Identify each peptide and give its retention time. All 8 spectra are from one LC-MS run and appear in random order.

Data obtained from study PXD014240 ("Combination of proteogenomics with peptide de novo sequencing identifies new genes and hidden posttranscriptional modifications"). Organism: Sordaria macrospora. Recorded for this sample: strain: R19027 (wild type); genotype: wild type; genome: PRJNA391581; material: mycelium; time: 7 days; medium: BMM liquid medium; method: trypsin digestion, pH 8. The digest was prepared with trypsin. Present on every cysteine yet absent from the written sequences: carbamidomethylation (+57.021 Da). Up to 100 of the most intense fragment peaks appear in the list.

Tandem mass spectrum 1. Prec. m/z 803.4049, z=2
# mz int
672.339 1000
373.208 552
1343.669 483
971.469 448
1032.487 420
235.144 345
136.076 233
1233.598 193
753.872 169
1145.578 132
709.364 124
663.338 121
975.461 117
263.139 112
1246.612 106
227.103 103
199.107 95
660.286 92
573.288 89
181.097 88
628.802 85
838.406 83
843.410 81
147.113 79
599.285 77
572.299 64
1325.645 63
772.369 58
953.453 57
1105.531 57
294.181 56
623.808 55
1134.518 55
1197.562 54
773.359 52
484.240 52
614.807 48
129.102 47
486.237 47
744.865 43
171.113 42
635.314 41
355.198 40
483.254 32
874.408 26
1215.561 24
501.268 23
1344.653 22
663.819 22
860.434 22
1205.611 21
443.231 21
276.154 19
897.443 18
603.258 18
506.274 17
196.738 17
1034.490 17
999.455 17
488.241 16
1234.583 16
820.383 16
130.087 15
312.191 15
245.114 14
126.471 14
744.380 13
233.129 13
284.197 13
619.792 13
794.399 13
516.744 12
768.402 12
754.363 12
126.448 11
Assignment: VYPTIGHEHAQPEK - 99%
Assigned peaks: 147.11 [y1]; 276.15 [y2]; 373.21 [y3]; 501.27 [y4]; 572.30 [y5]; 709.36 [y6]; 838.41 [y7]; 975.46 [y8]; 488.24 [y8 2+]; 1032.49 [y9]; 516.74 [y9 2+]; 1145.58 [y10]; 573.29 [y10 2+]; 1246.61 [y11]; 623.81 [y11 2+]; 1343.67 [y12]; 672.34 [y12 2+]; 753.87 [y13 2+]; 263.14 [b2]; 768.40 [b7]; 897.44 [b8]; 1034.49 [b9]; 1105.53 [b10]; 1233.60 [b11]; 129.10 [y1-H2O]; 130.09 [y1-NH3]; 355.20 [y3-H2O]; 483.25 [y4-H2O]; 484.24 [y4-NH3]; 820.38 [y7-H2O]; 614.81 [y11-H2O 2+]; 1325.65 [y12-H2O]; 663.34 [y12-H2O 2+]; 663.82 [y12-NH3 2+]; 744.87 [y13-H2O 2+]; 443.23 [b4-H2O]; 235.14 [a2]; 1205.61 [a11]; 794.40 [precursor-H2O 2+]; 171.11 [int IG]; 181.10 [int PT-H2O]; 199.11 [int PT]; 227.10 [int PE]; 294.18 [int PTI-H2O]; 312.19 [int PTI]; 506.27 [int PTIGH]; 635.31 [int PTIGHE]; 136.08 [imm Y]
Elution time: 9.9 minutes

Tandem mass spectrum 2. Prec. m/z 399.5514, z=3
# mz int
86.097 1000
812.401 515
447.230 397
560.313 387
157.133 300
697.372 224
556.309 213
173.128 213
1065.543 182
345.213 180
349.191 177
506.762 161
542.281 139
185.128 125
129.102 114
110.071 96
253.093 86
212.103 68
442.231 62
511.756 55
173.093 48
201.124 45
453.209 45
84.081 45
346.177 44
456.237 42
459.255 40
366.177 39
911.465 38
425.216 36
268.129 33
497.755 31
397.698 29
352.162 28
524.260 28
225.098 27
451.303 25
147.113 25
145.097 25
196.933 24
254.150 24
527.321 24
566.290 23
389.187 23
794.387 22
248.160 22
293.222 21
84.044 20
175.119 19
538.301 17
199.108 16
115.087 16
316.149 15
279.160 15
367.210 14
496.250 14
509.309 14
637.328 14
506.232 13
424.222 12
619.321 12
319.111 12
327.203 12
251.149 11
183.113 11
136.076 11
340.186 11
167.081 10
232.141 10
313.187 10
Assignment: LATVDHLTNGR - 99%
Assigned peaks: 175.12 [y1]; 232.14 [y2]; 447.23 [y4]; 560.31 [y5]; 697.37 [y6]; 349.19 [y6 2+]; 812.40 [y7]; 911.47 [y8]; 456.24 [y8 2+]; 506.76 [y9 2+]; 542.28 [y10 2+]; 185.13 [b2]; 637.33 [b6]; 340.19 [y6-H2O 2+]; 794.39 [y7-H2O]; 397.70 [y7-H2O 2+]; 497.76 [y9-H2O 2+]; 1065.54 [y10-H2O]; 619.32 [b6-H2O]; 157.13 [a2]; 145.10 [int AT-CO]; 173.09 [int AT]; 173.13 [int TV-CO]; 183.11 [int TV-H2O]; 201.12 [int TV]; 225.10 [int DH-CO]; 251.15 [int HL]; 253.09 [int DH]; 316.15 [int TVD]; 352.16 [int VDH]; 366.18 [int DHL]; 453.21 [int TVDH]; 86.10 [imm L/I]; 110.07 [imm H]
Elution time: 16.2 minutes

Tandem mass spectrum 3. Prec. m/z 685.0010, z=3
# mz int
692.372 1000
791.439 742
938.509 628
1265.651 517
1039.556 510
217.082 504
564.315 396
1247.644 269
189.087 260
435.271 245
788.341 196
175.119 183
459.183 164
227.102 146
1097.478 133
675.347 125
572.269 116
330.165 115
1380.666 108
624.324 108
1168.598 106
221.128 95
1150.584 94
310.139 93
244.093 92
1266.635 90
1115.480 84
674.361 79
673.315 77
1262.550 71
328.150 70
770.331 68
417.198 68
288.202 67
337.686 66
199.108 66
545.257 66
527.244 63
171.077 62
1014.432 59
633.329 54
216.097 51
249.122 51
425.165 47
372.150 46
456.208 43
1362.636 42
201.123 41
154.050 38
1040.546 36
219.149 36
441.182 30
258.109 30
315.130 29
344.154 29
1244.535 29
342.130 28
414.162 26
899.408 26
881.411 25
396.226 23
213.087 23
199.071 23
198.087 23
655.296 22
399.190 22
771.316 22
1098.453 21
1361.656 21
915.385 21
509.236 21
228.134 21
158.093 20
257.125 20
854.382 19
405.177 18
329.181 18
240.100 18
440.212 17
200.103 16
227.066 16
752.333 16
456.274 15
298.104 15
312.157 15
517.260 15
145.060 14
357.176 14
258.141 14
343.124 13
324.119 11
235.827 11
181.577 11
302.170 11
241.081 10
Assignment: SELSGAQDPETFVQEFLR - 99%
Assigned peaks: 175.12 [y1]; 288.20 [y2]; 435.27 [y3]; 564.32 [y4]; 692.37 [y5]; 791.44 [y6]; 396.23 [y6 2+]; 938.51 [y7]; 1039.56 [y8]; 1168.60 [y9]; 1265.65 [y10]; 633.33 [y10 2+]; 1380.67 [y11]; 217.08 [b2]; 330.17 [b3]; 417.20 [b4]; 545.26 [b6]; 673.32 [b7]; 788.34 [b8]; 1014.43 [b10]; 1115.48 [b11]; 1262.55 [b12]; 158.09 [y1-NH3]; 674.36 [y5-H2O]; 675.35 [y5-NH3]; 337.69 [y5-H2O 2+]; 1150.58 [y9-H2O]; 1247.64 [y10-H2O]; 624.32 [y10-H2O 2+]; 199.07 [b2-H2O]; 312.16 [b3-H2O]; 399.19 [b4-H2O]; 456.21 [b5-H2O]; 527.24 [b6-H2O]; 770.33 [b8-H2O]; 771.32 [b8-NH3]; 1097.48 [b11-H2O]; 1098.45 [b11-NH3]; 1244.54 [b12-H2O]; 189.09 [a2]; 302.17 [a3]; 517.26 [a6]; 145.06 [int SG]; 198.09 [int SGA-H2O]; 199.11 [int PE-CO]; 200.10 [int AQ]; 201.12 [int LS]; 213.09 [int DP]; 216.10 [int SGA]; 221.13 [int TF-CO]; 227.10 [int PE]; 228.13 [int VQ]; 240.10 [int QE-H2O]; 244.09 [int QD]; 249.12 [int TF]; 257.13 [int GAQ]; 258.11 [int QE]; 310.14 [int PET-H2O]; 315.13 [int AQD]; 324.12 [int DPE-H2O]; 328.15 [int PET]; 329.18 [int LSGA]; 342.13 [int DPE]; 344.15 [int SGAQ]; 357.18 [int VQE]; 372.15 [int GAQD]; 405.18 [int QEF]
Elution time: 92.7 minutes

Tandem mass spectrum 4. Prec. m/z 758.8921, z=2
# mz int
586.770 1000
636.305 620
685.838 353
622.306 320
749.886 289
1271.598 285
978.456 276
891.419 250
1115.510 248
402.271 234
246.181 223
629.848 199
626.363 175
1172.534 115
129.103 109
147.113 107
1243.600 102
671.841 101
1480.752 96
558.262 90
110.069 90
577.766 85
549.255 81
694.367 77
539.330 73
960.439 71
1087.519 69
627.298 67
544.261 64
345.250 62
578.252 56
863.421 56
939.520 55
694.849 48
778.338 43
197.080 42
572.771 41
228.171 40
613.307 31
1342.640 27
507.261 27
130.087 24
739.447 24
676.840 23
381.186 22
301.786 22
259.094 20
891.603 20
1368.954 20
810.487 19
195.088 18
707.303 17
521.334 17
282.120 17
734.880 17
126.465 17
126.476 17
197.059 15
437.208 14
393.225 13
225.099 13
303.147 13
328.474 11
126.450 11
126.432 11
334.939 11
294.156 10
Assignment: EEYREAISHGVVK - 99%
Assigned peaks: 147.11 [y1]; 246.18 [y2]; 345.25 [y3]; 402.27 [y4]; 539.33 [y5]; 626.36 [y6]; 739.45 [y7]; 810.49 [y8]; 939.52 [y9]; 629.85 [y11 2+]; 694.37 [y12 2+]; 259.09 [b2]; 578.25 [b4]; 707.30 [b5]; 778.34 [b6]; 891.42 [b7]; 978.46 [b8]; 1115.51 [b9]; 558.26 [b9 2+]; 1172.53 [b10]; 586.77 [b10 2+]; 1271.60 [b11]; 636.31 [b11 2+]; 685.84 [b12 2+]; 129.10 [y1-H2O]; 130.09 [y1-NH3]; 228.17 [y2-H2O]; 437.21 [b7-H2O 2+]; 960.44 [b8-H2O]; 549.26 [b9-H2O 2+]; 577.77 [b10-H2O 2+]; 627.30 [b11-H2O 2+]; 676.84 [b12-H2O 2+]; 863.42 [a7]; 1087.52 [a9]; 1243.60 [a11]; 749.89 [precursor-H2O 2+]; 195.09 [int HG]; 225.10 [int SH]; 282.12 [int SHG]; 294.16 [int HGV]; 381.19 [int SHGV]; 393.23 [int HGVV]; 110.07 [imm H]
Elution time: 16.4 minutes

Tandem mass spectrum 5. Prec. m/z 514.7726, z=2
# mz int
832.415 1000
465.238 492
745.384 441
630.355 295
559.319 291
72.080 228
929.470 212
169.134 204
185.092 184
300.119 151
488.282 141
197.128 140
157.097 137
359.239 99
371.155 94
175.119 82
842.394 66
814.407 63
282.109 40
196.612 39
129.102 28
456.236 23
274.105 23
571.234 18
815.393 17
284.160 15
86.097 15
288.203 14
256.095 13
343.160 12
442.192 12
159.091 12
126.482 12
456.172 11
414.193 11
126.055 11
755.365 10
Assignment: VPSDAAEALR - 99%
Assigned peaks: 175.12 [y1]; 288.20 [y2]; 359.24 [y3]; 488.28 [y4]; 559.32 [y5]; 630.36 [y6]; 745.38 [y7]; 832.42 [y8]; 929.47 [y9]; 465.24 [y9 2+]; 197.13 [b2]; 284.16 [b3]; 814.41 [y8-H2O]; 815.39 [y8-NH3]; 456.24 [y9-H2O 2+]; 169.13 [a2]; 157.10 [int PS-CO]; 185.09 [int PS]; 256.10 [int SDA-H2O]; 274.11 [int SDA]; 282.11 [int PSD-H2O]; 300.12 [int PSD]; 343.16 [int AAEA]; 371.16 [int PSDA]; 442.19 [int PSDAA]; 571.23 [int PSDAAE]; 72.08 [imm V]; 86.10 [imm L/I]
Elution time: 24.2 minutes

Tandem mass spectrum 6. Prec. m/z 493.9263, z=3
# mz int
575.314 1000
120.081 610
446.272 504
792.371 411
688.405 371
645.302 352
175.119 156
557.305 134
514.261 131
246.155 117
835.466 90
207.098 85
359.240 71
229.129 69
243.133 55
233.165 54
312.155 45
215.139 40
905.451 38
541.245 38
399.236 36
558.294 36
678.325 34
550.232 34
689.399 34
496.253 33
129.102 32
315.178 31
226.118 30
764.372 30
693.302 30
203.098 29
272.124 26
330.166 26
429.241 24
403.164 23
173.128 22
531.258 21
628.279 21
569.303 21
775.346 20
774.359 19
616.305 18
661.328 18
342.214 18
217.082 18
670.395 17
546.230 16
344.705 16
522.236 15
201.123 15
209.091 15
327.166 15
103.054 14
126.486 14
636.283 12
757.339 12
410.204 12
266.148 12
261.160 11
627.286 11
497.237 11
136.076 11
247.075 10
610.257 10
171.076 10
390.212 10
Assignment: NKGVDMFIESLAR - 99%
Assigned peaks: 175.12 [y1]; 246.16 [y2]; 359.24 [y3]; 446.27 [y4]; 575.31 [y5]; 688.41 [y6]; 344.71 [y6 2+]; 835.47 [y7]; 399.24 [b4]; 514.26 [b5]; 645.30 [b6]; 792.37 [b7]; 905.45 [b8]; 229.13 [y2-NH3]; 342.21 [y3-NH3]; 557.31 [y5-H2O]; 558.29 [y5-NH3]; 670.40 [y6-H2O]; 226.12 [b2-NH3]; 496.25 [b5-H2O]; 497.24 [b5-NH3]; 627.29 [b6-H2O]; 628.28 [b6-NH3]; 774.36 [b7-H2O]; 775.35 [b7-NH3]; 764.37 [a7]; 173.13 [int SL-CO]; 201.12 [int SL]; 215.14 [int IE-CO]; 217.08 [int ES]; 233.17 [int FI-CO]; 243.13 [int IE]; 247.08 [int DM]; 261.16 [int FI]; 272.12 [int GVD]; 312.16 [int IES-H2O]; 330.17 [int IES]; 403.16 [int GVDM]; 120.08 [imm F]
Elution time: 58.4 minutes

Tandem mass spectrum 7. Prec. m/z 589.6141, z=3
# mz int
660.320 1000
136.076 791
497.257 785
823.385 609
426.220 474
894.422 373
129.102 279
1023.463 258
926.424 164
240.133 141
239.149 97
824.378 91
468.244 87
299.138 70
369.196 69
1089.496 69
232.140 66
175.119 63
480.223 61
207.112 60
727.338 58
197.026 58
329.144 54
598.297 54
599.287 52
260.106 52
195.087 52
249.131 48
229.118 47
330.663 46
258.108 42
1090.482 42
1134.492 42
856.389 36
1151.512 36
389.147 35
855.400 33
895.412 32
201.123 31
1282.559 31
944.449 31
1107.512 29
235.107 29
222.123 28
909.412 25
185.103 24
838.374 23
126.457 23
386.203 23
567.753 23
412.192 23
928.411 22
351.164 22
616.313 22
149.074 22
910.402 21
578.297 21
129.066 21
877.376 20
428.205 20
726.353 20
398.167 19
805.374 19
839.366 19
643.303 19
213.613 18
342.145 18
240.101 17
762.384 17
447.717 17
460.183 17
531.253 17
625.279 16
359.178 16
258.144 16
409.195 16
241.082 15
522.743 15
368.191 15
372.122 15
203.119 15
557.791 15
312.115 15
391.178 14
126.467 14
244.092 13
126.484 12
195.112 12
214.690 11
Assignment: QKEVMQEAYYAGHGR - 99%
Assigned peaks: 175.12 [y1]; 232.14 [y2]; 369.20 [y3]; 185.10 [y3 2+]; 426.22 [y4]; 213.61 [y4 2+]; 497.26 [y5]; 249.13 [y5 2+]; 660.32 [y6]; 330.66 [y6 2+]; 823.39 [y7]; 412.19 [y7 2+]; 894.42 [y8]; 447.72 [y8 2+]; 1023.46 [y9]; 1151.51 [y10]; 1282.56 [y11]; 386.20 [b3]; 616.31 [b5]; 944.45 [b8]; 1107.51 [b9]; 409.20 [y4-NH3]; 1134.49 [y10-NH3]; 567.75 [y10-NH3 2+]; 239.15 [b2-H2O]; 240.13 [b2-NH3]; 368.19 [b3-H2O]; 468.24 [b4-NH3]; 598.30 [b5-H2O]; 599.29 [b5-NH3]; 726.35 [b6-H2O]; 727.34 [b6-NH3]; 855.40 [b7-H2O]; 856.39 [b7-NH3]; 428.21 [b7-H2O 2+]; 1089.50 [b9-H2O]; 1090.48 [b9-NH3]; 129.07 [int AG]; 195.09 [int GH]; 201.12 [int EV-CO]; 207.11 [int AY-CO]; 229.12 [int EV]; 235.11 [int AY]; 258.11 [int QE]; 258.14 [int KE]; 260.11 [int MQ]; 329.14 [int QEA]; 389.15 [int MQE]; 398.17 [int AYY]; 460.18 [int MQEA]; 136.08 [imm Y]
Elution time: 13.3 minutes

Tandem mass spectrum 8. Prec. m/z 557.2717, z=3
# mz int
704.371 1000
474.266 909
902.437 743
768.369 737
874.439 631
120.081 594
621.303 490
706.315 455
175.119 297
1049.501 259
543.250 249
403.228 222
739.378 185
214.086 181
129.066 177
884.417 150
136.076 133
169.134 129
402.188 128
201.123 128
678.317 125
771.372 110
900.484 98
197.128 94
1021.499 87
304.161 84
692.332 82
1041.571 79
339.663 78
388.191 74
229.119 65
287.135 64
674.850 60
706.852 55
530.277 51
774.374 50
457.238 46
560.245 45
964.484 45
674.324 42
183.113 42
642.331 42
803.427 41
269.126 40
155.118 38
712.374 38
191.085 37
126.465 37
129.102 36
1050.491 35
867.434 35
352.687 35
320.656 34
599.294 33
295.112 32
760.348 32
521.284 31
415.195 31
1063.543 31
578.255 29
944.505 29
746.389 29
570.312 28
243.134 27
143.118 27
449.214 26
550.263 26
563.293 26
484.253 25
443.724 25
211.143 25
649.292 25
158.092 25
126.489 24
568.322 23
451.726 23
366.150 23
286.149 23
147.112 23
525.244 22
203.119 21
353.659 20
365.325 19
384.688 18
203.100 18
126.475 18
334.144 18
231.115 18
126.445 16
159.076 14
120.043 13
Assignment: GAEERYPVFM(+15.99)AVER - 99%
Assigned peaks: 175.12 [y1]; 304.16 [y2]; 403.23 [y3]; 474.27 [y4]; 621.30 [y5]; 768.37 [y6]; 384.69 [y6 2+]; 867.43 [y7]; 964.48 [y8]; 642.33 [y10 2+]; 706.85 [y11 2+]; 771.37 [y12 2+]; 129.07 [b2]; 543.25 [b5]; 706.32 [b6]; 353.66 [b6 2+]; 402.19 [b7 2+]; 902.44 [b8]; 451.73 [b8 2+]; 1049.50 [b9]; 158.09 [y1-NH3]; 286.15 [y2-H2O]; 287.14 [y2-NH3]; 457.24 [y4-NH3]; 704.37 [y6-CH4SO]; 352.69 [y6-CH4SO 2+]; 674.85 [y11-CH4SO 2+]; 739.38 [y12-CH4SO 2+]; 525.24 [b5-H2O]; 884.42 [b8-H2O]; 678.32 [a6]; 874.44 [a8]; 169.13 [int PV-CO]; 197.13 [int PV]; 201.12 [int VE-CO]; 229.12 [int VE]; 295.11 [int FM(+15.99)]; 366.15 [int FM(+15.99)A]; 415.20 [int EER]; 449.21 [int ERY]; 578.26 [int EERY]; 120.08 [imm F]; 136.08 [imm Y]
Elution time: 39.6 minutes